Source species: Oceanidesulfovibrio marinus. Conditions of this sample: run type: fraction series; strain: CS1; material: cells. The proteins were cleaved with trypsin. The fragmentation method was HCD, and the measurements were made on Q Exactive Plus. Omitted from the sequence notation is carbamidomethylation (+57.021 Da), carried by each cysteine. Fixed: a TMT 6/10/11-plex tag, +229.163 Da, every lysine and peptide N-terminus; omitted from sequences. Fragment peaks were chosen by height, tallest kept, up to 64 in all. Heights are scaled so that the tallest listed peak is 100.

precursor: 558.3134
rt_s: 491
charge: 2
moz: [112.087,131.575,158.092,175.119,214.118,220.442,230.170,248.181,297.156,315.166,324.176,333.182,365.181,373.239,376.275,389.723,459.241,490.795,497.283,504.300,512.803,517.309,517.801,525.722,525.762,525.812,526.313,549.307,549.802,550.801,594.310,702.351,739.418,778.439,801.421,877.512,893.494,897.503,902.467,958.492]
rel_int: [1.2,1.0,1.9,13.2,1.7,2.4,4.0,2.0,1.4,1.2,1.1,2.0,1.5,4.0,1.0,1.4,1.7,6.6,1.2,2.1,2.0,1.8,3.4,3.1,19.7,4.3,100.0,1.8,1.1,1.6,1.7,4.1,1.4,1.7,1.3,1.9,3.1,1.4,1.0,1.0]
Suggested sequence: M[+15.9949]NHTLVR
Posterior probability: 0.90
PTMs: oxidation on M1
Monoisotopic mass: 1114.6120 Da
Precursor mass error: +0.2 ppm
Bonds covered: 3 of 6
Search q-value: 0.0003
Taxon: Oceanidesulfovibrio marinus
Measured neutral mass: 1114.612 Da
What each peak is: 175.119 is y1+, 739.418 is y6+, 365.181 is b4++, 158.092 is y1-NH3+, 778.439 is b5-CH4SO+, 877.512 is b6-CH4SO+, 526.313 is precursor-CH4SO++, 549.307 is precursor-H2O++, 549.802 is precursor-NH3++, 112.087 is R-NH3 immonium, 230.170 is tag ion